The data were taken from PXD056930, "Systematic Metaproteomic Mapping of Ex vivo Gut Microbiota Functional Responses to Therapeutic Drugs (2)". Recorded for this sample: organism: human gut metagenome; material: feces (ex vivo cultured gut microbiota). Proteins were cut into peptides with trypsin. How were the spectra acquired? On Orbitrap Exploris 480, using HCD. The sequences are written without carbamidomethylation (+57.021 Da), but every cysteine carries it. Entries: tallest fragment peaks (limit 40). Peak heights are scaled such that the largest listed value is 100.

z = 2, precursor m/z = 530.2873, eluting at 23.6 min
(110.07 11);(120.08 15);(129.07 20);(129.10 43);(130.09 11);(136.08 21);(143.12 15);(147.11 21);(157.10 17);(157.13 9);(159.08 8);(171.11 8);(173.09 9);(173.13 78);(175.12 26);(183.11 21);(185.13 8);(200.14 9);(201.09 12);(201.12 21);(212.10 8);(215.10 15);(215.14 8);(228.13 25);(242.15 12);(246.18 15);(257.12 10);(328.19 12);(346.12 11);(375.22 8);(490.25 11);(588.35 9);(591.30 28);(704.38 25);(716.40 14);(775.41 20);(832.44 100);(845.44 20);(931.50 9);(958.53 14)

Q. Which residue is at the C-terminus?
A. Residue: lysine (K).

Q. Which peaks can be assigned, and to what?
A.
- y1+ +K, 147.11
- y2+ +V, 246.18
- y3+ +E, 375.22
- y4+ +D, 490.25
- y5+ +T, 591.30
- y6+ +L, 704.38
- y7+ +A, 775.41
- y8+ +G, 832.44
- y9+ +V, 931.50
- b2+ +GA, 129.07
- b3+ +V, 228.13
- y1-H2O+, 129.10
- y1-NH3+, 130.09
- a3+, 200.14
- int(AV-CO), 143.12
- int(VG), 157.10
- int(AL-CO), 157.13
- int(AV), 171.11
- int(AL), 185.13
- int(LT), 215.14
- int(GAL), 242.15
- int(TDE), 346.12

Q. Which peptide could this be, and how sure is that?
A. GAVGALTDEVK, firm, 99%

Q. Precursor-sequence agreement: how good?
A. The theoretical value, m/z 530.2877, yields a relative error of -0.7 ppm.

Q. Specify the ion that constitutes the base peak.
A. Assignment for m/z 832.44: y8+, i.e. the last 8 residues (GALTDEVK), charge 1+.

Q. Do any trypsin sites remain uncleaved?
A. None.